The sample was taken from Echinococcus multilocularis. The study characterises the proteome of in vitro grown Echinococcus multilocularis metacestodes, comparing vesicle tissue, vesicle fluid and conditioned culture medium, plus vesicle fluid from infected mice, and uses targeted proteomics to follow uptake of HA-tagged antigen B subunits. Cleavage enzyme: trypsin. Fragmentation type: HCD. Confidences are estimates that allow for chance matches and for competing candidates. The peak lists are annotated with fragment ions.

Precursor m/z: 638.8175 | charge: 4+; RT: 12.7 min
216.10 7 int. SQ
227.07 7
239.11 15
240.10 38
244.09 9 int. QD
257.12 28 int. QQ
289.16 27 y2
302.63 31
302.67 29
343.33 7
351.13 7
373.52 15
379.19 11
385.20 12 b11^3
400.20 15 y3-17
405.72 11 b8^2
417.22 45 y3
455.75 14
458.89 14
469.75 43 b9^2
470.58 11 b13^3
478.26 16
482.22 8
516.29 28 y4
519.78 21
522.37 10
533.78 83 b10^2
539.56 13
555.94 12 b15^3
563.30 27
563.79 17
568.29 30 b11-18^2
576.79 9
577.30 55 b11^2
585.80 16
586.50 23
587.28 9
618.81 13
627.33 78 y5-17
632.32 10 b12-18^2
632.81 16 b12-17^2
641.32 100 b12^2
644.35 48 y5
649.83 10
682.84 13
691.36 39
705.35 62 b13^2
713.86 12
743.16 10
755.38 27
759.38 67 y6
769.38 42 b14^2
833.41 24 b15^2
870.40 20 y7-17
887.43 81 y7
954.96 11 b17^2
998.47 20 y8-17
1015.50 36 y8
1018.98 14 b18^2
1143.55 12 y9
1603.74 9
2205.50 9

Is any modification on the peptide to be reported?
No.

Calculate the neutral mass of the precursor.
2551.241 Da, where the mass equals 4 times (m/z − 1.00728).

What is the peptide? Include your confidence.
RGARPSQGQQSQQQQQDQVQNR (prob. 99%)

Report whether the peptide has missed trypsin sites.
1, on the C-terminal side of R1.

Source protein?
RING-type E3 ubiquitin transferase (EmuJ_001189600, A0A068Y0P6), residues 360 to 381.

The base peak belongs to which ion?
That peak, m/z 641.32, is b12^2: the first 12 residues (RGARPSQGQQSQ), charge 2+.

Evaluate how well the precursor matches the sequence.
The error is +2.4 ppm, given a calculated m/z of 638.8160.